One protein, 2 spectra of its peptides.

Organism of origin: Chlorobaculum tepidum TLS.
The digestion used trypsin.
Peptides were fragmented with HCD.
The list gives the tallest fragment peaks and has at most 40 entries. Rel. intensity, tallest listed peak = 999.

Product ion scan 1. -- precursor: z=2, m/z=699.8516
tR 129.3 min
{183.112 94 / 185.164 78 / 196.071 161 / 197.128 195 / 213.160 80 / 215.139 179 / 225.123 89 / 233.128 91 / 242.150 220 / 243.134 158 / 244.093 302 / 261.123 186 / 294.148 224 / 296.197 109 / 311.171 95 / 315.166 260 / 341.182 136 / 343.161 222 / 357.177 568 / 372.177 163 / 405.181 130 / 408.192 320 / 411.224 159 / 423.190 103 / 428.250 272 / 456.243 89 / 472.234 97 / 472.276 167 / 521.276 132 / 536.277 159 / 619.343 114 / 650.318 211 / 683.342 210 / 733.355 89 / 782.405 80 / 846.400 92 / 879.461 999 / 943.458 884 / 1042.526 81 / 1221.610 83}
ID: LGADVPYFLEM[+15.9949]K
Conf.: 0.99
Assignments: 242.150 (b3) | 244.093 (int(GAD)) | 294.148 (y2) | 343.161 (int(GADV)) | 357.177 (b4) | 405.181 (y3-18) | 408.192 (int(PYF)) | 423.190 (y3) | 428.250 (a5) | 456.243 (b5) | 472.234 (y7^2+) | 472.276 (y4-64) | 521.276 (int(PYFL)) | 536.277 (y4) | 619.343 (y5-64) | 650.318 (int(PYFLE)) | 683.342 (y5) | 782.405 (y6-64) | 846.400 (y6) | 879.461 (y7-64) | 943.458 (y7) | 1042.526 (y8) | 1221.610 (y11-64)

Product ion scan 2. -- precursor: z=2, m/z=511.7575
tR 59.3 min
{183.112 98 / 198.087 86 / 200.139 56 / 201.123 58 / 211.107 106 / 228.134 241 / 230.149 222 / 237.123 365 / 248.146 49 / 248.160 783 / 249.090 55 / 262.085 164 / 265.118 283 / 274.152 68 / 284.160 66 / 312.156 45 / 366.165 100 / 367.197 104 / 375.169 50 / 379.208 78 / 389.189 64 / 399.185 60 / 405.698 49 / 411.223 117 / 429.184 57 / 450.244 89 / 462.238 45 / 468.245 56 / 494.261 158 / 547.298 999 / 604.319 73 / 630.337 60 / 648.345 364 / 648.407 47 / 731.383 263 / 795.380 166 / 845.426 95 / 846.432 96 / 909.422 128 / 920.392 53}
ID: INM[+15.9949]TPAGFR
Conf.: 0.99
Assignments: 200.139 (a2) | 211.107 (b2-17) | 228.134 (b2) | 249.090 (int(M[+15.9949]T)) | 262.085 (int(NM[+15.9949])) | 274.152 (y5^2+) | 375.169 (b3) | 379.208 (y3) | 389.189 (y7-18^2+) | 450.244 (y4) | 547.298 (y5) | 630.337 (y6-18) | 648.345 (y6) | 731.383 (y7-64) | 795.380 (y7) | 845.426 (y8-64) | 846.432 (y8-64 isotope) | 909.422 (y8)

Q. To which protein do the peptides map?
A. 4-diphosphocytidyl-2-C-methyl-D-erythritol kinase (ispE, Q8KCC7).

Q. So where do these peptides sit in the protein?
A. LGADVPYFLEMK (132-143), INMTPAGFR (276-284).

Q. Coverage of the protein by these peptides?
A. 21 of 286 residues, which is 7%.